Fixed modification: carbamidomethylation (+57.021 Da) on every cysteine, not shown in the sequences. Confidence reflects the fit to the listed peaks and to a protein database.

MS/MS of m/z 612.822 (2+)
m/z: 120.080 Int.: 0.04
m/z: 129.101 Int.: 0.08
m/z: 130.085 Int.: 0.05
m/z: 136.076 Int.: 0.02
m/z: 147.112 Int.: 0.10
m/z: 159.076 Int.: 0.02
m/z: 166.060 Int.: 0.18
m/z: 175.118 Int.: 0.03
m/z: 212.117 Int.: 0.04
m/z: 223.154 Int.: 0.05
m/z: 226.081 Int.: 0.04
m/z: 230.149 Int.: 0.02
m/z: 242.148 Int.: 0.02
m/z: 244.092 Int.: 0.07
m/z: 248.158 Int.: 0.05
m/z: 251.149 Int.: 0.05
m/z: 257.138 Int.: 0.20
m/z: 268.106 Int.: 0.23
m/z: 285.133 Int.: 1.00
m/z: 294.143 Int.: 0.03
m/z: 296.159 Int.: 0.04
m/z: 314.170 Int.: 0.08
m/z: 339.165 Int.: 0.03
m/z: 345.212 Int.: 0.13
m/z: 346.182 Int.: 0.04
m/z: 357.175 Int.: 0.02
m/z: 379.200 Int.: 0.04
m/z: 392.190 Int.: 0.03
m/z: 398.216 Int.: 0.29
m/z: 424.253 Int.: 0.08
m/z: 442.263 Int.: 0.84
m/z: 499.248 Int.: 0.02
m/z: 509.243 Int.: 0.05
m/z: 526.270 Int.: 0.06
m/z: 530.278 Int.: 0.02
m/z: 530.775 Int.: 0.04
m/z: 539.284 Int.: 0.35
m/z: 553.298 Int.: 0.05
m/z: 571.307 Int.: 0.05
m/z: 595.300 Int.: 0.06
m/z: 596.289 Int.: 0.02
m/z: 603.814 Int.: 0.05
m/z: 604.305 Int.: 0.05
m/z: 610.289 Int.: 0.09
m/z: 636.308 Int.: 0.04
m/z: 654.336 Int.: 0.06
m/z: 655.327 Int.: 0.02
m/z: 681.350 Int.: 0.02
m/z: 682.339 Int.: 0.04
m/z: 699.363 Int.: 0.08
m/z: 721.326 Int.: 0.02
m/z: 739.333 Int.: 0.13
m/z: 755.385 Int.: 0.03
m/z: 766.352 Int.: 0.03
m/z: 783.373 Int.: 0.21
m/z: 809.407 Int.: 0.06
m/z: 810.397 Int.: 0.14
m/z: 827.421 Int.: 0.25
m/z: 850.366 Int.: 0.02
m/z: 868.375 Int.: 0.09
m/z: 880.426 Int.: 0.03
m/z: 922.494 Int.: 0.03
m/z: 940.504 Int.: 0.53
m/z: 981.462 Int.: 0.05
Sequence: FHIQQEPPTK
Probability correct: 99%
Modifications: none
Molecular formula: C56H85N15O16
Calculated monoisotopic mass: 1223.6299 Da
Share of listed intensity explained: 79%
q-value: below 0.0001
Taxon: Caenorhabditis elegans
Neutral mass: 1223.629 Da
Order taken from the database: none
Fragment assignments: 120.080 [imm. F], 129.101 [y1-H2O+], 130.085 [y1-NH3+], 147.112 [y1+], 223.154 [int. HI-CO], 230.149 [y2-H2O+], 242.148 [int. IQ], 248.158 [y2+], 251.149 [int. HI], 257.138 [a2+], 285.133 [b2+], 296.159 [int. PPT], 345.212 [y3+], 392.190 [b6++], 398.216 [b3+], 424.253 [y4-H2O+], 442.263 [y4+], 499.248 [int. IQQE], 509.243 [b4-NH3+], 526.270 [b4+], 530.278 [y9-H2O++], 530.775 [y9-NH3++], 539.284 [y9++], 553.298 [y5-H2O+], 571.307 [y5+], 603.814 [p-H2O++], 604.305 [p-NH3++], 654.336 [b5+], 681.350 [y6-H2O+], 682.339 [y6-NH3+], 699.363 [y6+], 766.352 [b6-NH3+], 783.373 [b6+], 809.407 [y7-H2O+], 810.397 [y7-NH3+], 827.421 [y7+], 880.426 [b7+], 922.494 [y8-H2O+], 940.504 [y8+]

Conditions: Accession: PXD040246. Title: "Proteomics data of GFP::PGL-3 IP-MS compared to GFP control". The sample was obtained from Caenorhabditis elegans. The sample: material: embryos; treatment: heat stress (26 °C); extract: GFP-Trap immunoprecipitation. Digestion enzyme: trypsin. Instrument used: Orbitrap Exploris 480. Fragmentation used: HCD.